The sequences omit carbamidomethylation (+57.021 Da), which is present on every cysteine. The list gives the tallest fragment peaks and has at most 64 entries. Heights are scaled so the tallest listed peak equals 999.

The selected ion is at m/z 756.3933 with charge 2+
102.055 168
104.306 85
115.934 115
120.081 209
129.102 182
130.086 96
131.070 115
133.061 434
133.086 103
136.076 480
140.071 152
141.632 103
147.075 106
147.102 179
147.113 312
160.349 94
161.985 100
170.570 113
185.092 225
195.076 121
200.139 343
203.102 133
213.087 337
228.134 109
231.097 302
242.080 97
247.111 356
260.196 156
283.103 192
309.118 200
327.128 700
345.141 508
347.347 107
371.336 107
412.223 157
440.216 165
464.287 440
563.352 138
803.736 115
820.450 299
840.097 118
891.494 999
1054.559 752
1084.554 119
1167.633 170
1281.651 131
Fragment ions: a(1) 102.055, F immonium 120.081, y(1)-H2O 129.102, y(1)-NH3 130.086, Y immonium 136.076, y(1) 147.113, int(NL-CO) 200.139, a(2) 203.102, b(2)-H2O 213.087, int(NL) 228.134, b(2) 231.097, y(2) 260.196, b(3)-H2O 327.128, b(3) 345.141, b(4)-H2O 440.216, y(4) 464.287, y(5) 563.352, y(7) 820.450, y(8) 891.494, y(9) 1054.559, y(10) 1167.633
Peptide matches: {"ETNLYAEQVGFIK": "high"}
Formula: C69H106N16O22 | Mass error: +3.5 ppm | Matched intensity: 65% | Bonds covered: 9 of 12 | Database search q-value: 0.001 | Measured neutral mass: 1510.772 Da | Order taken from the database: E1-T2, E7-Q8, G10-F11

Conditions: Cleaved with trypsin. The instrument in this experiment was Q Exactive HF; ions were fragmented by HCD.